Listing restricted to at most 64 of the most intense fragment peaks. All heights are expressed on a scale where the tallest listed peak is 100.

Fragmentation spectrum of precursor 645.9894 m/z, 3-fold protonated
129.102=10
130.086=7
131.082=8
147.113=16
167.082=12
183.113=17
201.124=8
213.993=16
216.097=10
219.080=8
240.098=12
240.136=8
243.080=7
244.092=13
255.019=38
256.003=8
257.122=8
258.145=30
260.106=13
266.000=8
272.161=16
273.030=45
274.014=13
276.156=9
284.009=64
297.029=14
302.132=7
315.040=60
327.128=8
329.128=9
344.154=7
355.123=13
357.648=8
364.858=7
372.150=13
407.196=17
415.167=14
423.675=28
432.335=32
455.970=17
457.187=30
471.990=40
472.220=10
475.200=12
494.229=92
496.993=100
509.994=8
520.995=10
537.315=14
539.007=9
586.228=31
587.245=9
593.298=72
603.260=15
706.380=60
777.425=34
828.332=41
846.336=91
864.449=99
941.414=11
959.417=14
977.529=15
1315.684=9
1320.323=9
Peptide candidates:
1) QMSQQQDLLSALVSMEK | firm, 99%
PTMs: none | Chemical formula: C80H138N22O29S2 | Monoisotopic mass: 1934.9441 Da | Intensity explained: 57% | Cleavages seen: 13 of 16 | Neutral mass: 1934.946 Da | Residues whose order the peaks leave open: Q1-M2, S3-Q4, Q6-D7
Peak identities: y1-H2O (129.10), y1-NH3 (130.09), y1 (147.11), int LS-H2O (183.11), int LS (201.12), int SQ (216.10), int MS (219.08), b2-NH3 (243.08), int QD (244.09), int QQ (257.12), y2-H2O (258.15), b2 (260.11), int LSA (272.16), y2 (276.16), b3-H2O (329.13), int SQQ (344.15), int QQD (372.15), y3 (407.20), b4-H2O (457.19), b4 (475.20), y4 (494.23), b5-NH3 (586.23), y5 (593.30), b5 (603.26), y6 (706.38), y7 (777.43), b7-H2O (828.33), b7 (846.34), y8 (864.45), b8-H2O (941.41), b8 (959.42), y9 (977.53), y12-H2O (1315.68)

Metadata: The sample was taken from Homo sapiens. For digestion, trypsin was used. Precursors were fragmented using HCD.